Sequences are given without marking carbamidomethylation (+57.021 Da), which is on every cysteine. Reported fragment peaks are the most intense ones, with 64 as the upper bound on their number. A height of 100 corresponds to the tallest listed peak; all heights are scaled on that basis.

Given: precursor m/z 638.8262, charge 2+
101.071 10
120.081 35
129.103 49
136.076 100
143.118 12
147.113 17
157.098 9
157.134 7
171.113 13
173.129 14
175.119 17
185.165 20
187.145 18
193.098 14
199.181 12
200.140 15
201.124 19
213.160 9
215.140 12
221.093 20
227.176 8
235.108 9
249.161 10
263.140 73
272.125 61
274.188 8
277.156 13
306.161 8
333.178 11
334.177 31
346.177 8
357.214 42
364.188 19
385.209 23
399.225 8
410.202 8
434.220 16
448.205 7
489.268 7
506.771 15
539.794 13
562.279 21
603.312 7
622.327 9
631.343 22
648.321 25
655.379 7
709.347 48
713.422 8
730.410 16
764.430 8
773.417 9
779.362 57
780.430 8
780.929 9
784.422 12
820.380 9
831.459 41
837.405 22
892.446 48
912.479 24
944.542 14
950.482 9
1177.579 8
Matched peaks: a2 = 129.103, y1 = 147.113, b2 = 157.098, b3 = 272.125, y3 = 333.178, a4 = 357.214, b4 = 385.209, int GDII = 399.225, y4 = 448.205, y6 = 648.321, y7 = 779.362, y8 = 892.446, y11 = 1177.579
Potential peptides:
#1 VGDIIMSIDGEK (99%)
Mods: none | Monoisotopic mass: 1275.6381 Da | Mass error: -0.2 ppm | Intensity explained: 29% | Bonds covered: 9 of 11 | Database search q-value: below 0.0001 | Order not shown by the fragments: S7-I8, G10-E11
Likely co-fragmented peptide: KLNALDEAGYQFQQMR, 3+, precursor 637.98. Ions: y1 = 175.119, y2 = 306.161, y3 = 434.220, y4 = 562.279, b6 = 655.379, y5 = 709.347, b7 = 784.422, y6 = 837.405, b9 = 912.479

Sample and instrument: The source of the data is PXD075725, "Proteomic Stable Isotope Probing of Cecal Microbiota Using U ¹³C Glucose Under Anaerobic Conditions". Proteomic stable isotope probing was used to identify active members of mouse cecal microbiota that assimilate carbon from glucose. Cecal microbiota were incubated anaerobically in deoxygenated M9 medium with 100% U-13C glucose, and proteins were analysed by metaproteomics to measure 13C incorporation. Sample conditions: organism: mouse cecal microbiota; treatment: 100% U-13C glucose labelling; medium: deoxygenated M9 medium with 0.3 g/L sodium thioglycolate; setting: anaerobic incubation. Cleavage enzyme: trypsin. Spectra from Orbitrap Fusion Lumos, fragmentation method HCD.